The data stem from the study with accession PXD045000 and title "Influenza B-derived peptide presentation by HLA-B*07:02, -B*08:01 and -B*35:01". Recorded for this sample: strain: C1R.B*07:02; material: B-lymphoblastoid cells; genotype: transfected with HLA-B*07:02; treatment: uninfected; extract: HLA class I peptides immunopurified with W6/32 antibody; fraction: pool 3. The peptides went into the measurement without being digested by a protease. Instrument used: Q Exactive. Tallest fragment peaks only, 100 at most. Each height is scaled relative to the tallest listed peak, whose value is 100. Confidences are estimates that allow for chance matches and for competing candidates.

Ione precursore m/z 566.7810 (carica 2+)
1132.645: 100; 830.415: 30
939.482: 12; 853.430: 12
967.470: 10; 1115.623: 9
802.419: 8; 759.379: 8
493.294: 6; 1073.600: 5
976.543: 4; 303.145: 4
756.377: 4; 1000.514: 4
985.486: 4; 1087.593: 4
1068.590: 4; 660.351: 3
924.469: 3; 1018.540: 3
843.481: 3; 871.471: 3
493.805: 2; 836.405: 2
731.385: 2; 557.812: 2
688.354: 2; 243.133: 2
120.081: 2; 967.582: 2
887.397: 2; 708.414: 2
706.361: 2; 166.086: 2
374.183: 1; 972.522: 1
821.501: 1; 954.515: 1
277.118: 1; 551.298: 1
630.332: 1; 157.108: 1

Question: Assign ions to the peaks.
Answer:
m/z 166.086: y1+
m/z 303.145: y2+
m/z 374.183: y3+
m/z 756.377: y6+
m/z 853.430: y7+
m/z 924.469: y8+
m/z 630.332: b6+
m/z 759.379: b7+
m/z 830.415: b8+
m/z 967.470: b9+
m/z 836.405: y7-NH3+
m/z 731.385: a7+
m/z 802.419: a8+
m/z 939.482: a9+
m/z 688.354: internal-PPREAH
m/z 120.081: imm(F)

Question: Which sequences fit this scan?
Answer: [-17.0265]-QPAPPREAHF (0.99)

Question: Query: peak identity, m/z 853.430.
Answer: m/z: 853.430 | Ion: y7+ | Description: the last 7 residues (PPREAHF), charge 1+